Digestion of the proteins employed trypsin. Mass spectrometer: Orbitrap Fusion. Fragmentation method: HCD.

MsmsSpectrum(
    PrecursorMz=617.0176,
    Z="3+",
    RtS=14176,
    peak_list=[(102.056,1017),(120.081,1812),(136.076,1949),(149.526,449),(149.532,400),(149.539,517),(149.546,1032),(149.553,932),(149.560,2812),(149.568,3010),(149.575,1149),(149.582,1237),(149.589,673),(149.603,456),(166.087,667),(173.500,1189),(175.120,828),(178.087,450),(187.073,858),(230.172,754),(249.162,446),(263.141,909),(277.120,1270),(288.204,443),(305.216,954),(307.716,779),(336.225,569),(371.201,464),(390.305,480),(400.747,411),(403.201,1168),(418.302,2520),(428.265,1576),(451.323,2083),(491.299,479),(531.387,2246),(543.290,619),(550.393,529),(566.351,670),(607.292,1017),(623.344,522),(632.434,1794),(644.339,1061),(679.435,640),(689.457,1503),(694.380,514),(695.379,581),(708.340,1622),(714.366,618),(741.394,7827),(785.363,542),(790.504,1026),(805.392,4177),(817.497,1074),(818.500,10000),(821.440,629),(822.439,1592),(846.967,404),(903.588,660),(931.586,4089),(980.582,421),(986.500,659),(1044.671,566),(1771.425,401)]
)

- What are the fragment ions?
  175.120 → y1 +R
288.204 → y2 +I
607.292 → y5 +DGM[+15.9949]
708.340 → y6 +T
805.392 → y7 +P
403.201 → y7++
418.302 → b1 +[+304.2071]-L
531.387 → b2 +L
632.434 → b3 +T
689.457 → b4 +G
818.500 → b5 +E
931.586 → b6 +L
1044.671 → b7 +L
428.265 → y4-CH4SO
543.290 → y5-CH4SO
644.339 → y6-CH4SO
741.394 → y7-CH4SO
371.201 → y7-CH4SO++
390.305 → a1
790.504 → a5
903.588 → a6
102.056 → imm(E)
305.216 → tag ion

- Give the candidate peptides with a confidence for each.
  [+304.2071]-LLTGELLPTDGM[+15.9949]IR
P(correct): 99%
Close rivals: nothing close

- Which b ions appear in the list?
  b1, b2, b3, b4, b5, b6 and b7.

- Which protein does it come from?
  ATP-binding cassette sub-family F member 2 (Abcf2, Q99LE6), residues 447 to 460.

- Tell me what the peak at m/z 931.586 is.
  The peak at m/z 931.586 belongs to b6, i.e. the first 6 residues (LLTGEL), charge 1+.

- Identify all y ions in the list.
  y1, y2, y5, y6 and y7.